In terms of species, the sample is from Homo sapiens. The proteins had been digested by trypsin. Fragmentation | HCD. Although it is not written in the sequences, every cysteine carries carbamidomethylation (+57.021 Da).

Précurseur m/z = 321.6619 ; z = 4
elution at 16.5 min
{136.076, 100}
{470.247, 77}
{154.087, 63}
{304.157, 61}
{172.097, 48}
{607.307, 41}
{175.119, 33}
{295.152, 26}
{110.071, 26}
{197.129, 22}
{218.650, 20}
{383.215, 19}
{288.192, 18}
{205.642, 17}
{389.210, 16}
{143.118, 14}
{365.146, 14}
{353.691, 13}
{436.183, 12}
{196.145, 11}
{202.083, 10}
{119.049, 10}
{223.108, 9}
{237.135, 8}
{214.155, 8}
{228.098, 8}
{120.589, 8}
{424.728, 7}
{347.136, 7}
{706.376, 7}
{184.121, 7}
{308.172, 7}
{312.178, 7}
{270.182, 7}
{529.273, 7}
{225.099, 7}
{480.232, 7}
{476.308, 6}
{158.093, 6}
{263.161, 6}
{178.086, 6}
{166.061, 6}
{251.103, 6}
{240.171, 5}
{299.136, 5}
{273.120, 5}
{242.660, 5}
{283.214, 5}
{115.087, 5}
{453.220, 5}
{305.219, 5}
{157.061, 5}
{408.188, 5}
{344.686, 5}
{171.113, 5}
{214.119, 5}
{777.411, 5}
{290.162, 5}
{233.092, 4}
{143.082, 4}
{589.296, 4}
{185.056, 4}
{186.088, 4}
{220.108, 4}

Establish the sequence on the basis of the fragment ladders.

The neutral mass of the precursor (m/z 321.6619, 4+) is 1282.618 Da.

Stepping through the y ions from the C-terminus, beginning from water plus a proton (19.018):
y1 175.119: +156.101 = R
y2 312.178: +137.059 = H
y3 383.215: +71.037 = A
y4 470.247: +87.032 = S
y5 607.307: +137.060 = H
y6 706.376: +99.069 = V
y7 777.411: +71.035 = A
Intact peptide (MH+) less the final y ion: 506.21 = residues left unassigned

b series, read from the N-terminus, beginning at a proton (1.007):
b2 251.103: +250.096 = maybe S + Y; order not shown
b3 365.146: +114.043 = N
b4 436.183: +71.037 = A

Across the two ladders, b 436.183 to the complement of y 777.411: 71.04 = A

Putting the steps together: [250.096 Da]NAAAVHSAHR. This is not a full sequence.

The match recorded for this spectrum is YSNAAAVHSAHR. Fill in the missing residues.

250.096: YS, 250.095 by calculation
Its calculated mass is 1282.617 Da, and the precursor gives 1282.618.

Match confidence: 0.99
Ions assigned: 110.071 [immonium H]; 115.087 [int AA-CO]; 136.076 [immonium Y]; 143.082 [int AA]; 143.118 [int AV-CO]; 158.093 [y1-NH3]; 171.113 [int AV]; 175.119 [y1]; 186.088 [int NA]; 202.083 [int SN]; 214.119 [int AAA]; 223.108 [a2]; 225.099 [int HS]; 233.092 [b2-H2O]; 237.135 [int VH]; 251.103 [b2]; 273.120 [int SNA]; 295.152 [y2-NH3]; 304.157 [y5(2+)]; 308.172 [int AVH]; 312.178 [y2]; 344.686 [y6-H2O(2+)]; 347.136 [b3-H2O]; 353.691 [y6(2+)]; 365.146 [b3]; 383.215 [y3]; 389.210 [y7(2+)]; 408.188 [a4]; 424.728 [y8(2+)]; 436.183 [b4]; 453.220 [y4-NH3]; 470.247 [y4]; 589.296 [y5-H2O]; 607.307 [y5]; 706.376 [y6]; 777.411 [y7]